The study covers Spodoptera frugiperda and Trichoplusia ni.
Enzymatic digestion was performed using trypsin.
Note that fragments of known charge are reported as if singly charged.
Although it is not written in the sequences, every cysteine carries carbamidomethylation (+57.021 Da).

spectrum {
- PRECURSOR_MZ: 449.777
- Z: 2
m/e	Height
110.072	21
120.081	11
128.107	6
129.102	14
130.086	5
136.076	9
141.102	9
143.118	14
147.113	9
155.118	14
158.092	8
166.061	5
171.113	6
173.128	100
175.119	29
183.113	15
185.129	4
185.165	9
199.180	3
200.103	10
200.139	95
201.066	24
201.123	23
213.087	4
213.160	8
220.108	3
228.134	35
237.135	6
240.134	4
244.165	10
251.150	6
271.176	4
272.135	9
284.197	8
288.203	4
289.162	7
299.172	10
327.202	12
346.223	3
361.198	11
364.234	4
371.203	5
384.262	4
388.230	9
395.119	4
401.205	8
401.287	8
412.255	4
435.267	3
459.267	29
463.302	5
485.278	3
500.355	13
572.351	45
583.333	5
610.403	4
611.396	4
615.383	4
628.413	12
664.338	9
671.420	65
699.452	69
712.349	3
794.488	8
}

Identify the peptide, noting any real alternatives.
NIVIAVGGR
How sure: confident

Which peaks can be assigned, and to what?
ion	m/z
y1-17	158.092
y1	175.119
a2	200.139
b2	228.134
y3-17	272.135
int(VIA)	284.197
y3	289.162
b3	327.202
y4-17	371.203
y4	388.230
y5	459.267
y6	572.351
y7	671.420

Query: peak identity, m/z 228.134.
At m/z 228.134 the ion is b2, which denotes the first 2 residues (NI), charge 1+.

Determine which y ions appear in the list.
y1, y3, y4, y5, y6 and y7.

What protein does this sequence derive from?
thioredoxin-disulfide reductase (NADPH) (SFRICE_000994, A0A2H1VTD3, Spodoptera frugiperda), residues 211 to 219 (other genes whose proteins hold it: 2).

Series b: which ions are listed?
b2 and b3.